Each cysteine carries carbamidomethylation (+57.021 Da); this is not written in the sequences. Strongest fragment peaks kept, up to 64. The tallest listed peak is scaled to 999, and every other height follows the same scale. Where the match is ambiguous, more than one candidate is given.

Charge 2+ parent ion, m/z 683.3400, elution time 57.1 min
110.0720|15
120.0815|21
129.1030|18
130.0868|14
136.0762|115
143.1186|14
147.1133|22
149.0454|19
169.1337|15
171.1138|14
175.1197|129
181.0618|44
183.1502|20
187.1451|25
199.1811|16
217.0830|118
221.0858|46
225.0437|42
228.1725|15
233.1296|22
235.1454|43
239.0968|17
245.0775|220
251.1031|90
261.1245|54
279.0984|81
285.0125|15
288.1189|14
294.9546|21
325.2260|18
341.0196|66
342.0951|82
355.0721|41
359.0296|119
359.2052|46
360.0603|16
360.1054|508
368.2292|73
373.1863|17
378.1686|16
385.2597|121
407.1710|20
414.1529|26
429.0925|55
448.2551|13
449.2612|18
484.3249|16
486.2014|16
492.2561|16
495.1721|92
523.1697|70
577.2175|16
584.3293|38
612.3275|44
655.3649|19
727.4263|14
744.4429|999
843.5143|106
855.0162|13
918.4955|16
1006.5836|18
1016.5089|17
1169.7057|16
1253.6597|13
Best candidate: DEDYVPYVPLR [very strong, 99%]
Mods: none
Chemical formula: C63H92N14O20
Monoisotopic mass: 1364.6612 Da
Matched intensity: 72%
Bond coverage: 7 of 10
Observed mass: 1364.665 Da
Order not fixed by the main ion series: D1-E2, P6-Y7, P9-L10
Fragment matches:
immonium Y: 136.0762
y1: 175.1197
a2: 217.0830
internal-PY-CO: 233.1296
b2: 245.0775
internal-DY-CO: 251.1031
internal-PY: 261.1245
internal-DY: 279.0984
b3-H2O: 342.0951
b3: 360.1054
y3-NH3: 368.2292
internal-DYV: 378.1686
y3: 385.2597
y4: 484.3249
a4: 495.1721
b4: 523.1697
y6: 744.4429
y7: 843.5143
y8: 1006.5836

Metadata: Sample from Homo sapiens. For these spectra the fragmentation method was HCD.